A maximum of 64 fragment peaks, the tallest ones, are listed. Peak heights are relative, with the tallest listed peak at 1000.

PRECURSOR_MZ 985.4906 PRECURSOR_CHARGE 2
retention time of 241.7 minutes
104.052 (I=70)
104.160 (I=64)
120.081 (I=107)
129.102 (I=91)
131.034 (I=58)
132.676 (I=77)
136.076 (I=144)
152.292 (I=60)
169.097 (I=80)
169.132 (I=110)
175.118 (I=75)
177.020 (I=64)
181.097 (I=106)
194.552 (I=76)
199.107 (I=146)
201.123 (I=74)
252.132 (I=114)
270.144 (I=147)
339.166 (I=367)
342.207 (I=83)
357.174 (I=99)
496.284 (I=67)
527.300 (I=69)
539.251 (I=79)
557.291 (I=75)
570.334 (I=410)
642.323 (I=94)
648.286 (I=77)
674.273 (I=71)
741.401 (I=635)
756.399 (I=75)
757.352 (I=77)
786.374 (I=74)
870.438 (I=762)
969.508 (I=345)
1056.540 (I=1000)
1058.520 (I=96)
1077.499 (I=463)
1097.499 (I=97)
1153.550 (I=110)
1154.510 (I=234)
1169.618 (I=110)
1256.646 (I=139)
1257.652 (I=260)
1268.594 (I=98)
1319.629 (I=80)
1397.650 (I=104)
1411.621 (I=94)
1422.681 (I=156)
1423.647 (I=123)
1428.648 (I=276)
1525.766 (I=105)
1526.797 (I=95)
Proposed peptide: DTEVPTASISVEGNPALNR
Certainty: 90%
Modifications: none
Calculated mass: 1968.9752 Da
Intensity explained: 50%
Bond coverage: 8 of 18
Protein match: Cytoplasmic dynein 1 intermediate chain 2 (DYNC1I2, Q13409)
Species: Homo sapiens
Order not shown by the fragments: D1-A7, G13-N14, P15-N18
Fragment annotation: 169.097 -> int(PA), 175.118 -> y1, 181.097 -> int(PT-H2O), 199.107 -> int(PT), 201.123 -> int(SI), 252.132 -> int(PTA-H2O), 270.144 -> int(PTA), 357.174 -> int(PTAS), 557.291 -> int(PTASIS), 570.334 -> y5, 741.401 -> y7, 870.438 -> y8, 969.508 -> y9, 1056.540 -> y10, 1169.618 -> y11, 1256.646 -> y12, 1268.594 -> b13-H2O

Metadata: In terms of species, the sample is from Homo sapiens. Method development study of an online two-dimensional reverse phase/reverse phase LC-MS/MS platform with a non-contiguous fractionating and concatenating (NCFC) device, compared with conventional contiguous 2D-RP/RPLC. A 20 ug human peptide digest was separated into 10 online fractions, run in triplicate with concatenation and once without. Conditions of this sample: fraction: 08. Fragmented using HCD.